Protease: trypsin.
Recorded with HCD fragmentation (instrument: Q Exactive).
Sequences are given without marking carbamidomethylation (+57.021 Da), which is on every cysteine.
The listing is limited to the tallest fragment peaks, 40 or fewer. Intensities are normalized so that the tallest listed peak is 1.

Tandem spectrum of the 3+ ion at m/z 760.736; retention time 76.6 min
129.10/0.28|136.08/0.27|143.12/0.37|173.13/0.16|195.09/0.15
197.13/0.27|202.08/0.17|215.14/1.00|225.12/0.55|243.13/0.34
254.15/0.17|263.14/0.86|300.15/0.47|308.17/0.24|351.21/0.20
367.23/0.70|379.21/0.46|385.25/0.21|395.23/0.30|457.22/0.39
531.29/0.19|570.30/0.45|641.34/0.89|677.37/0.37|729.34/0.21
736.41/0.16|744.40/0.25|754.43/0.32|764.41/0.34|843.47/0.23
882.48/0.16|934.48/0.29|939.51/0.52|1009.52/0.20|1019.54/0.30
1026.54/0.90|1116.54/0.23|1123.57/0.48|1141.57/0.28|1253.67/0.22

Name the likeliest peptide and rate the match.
{"ELGIEEDKLNISGGAIALGHPF": 0.99}

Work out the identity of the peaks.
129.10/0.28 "none"|136.08/0.27 "none"|143.12/0.37 "none"|173.13/0.16 "none"|195.09/0.15 "int(GH)"
197.13/0.27 "none"|202.08/0.17 "int(SGG)"|215.14/1.00 "a2"|225.12/0.55 "b2-H2O"|243.13/0.34 "b2"
254.15/0.17 "none"|263.14/0.86 "y2"|300.15/0.47 "b3"|308.17/0.24 "int(LGH)"|351.21/0.20 "none"
367.23/0.70 "none"|379.21/0.46 "int(ALGH)"|385.25/0.21 "none"|395.23/0.30 "b4-H2O"|457.22/0.39 "y4"
531.29/0.19 "none"|570.30/0.45 "y5"|641.34/0.89 "y6"|677.37/0.37 "none"|729.34/0.21 "none"
736.41/0.16 "none"|744.40/0.25 "none"|754.43/0.32 "y7"|764.41/0.34 "none"|843.47/0.23 "none"
882.48/0.16 "y9"|934.48/0.29 "y18(2+)"|939.51/0.52 "y10"|1009.52/0.20 "b20(2+)"|1019.54/0.30 "y20(2+)"
1026.54/0.90 "y11"|1116.54/0.23 "none"|1123.57/0.48 "b10-H2O"|1141.57/0.28 "b10"|1253.67/0.22 "y13"

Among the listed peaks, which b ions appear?
b2, b3, b10 and b20.

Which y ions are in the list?
y2, y4, y5, y6, y7, y9, y10, y11, y13, y18 and y20.

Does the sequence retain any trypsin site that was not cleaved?
Missed after K8; count 1.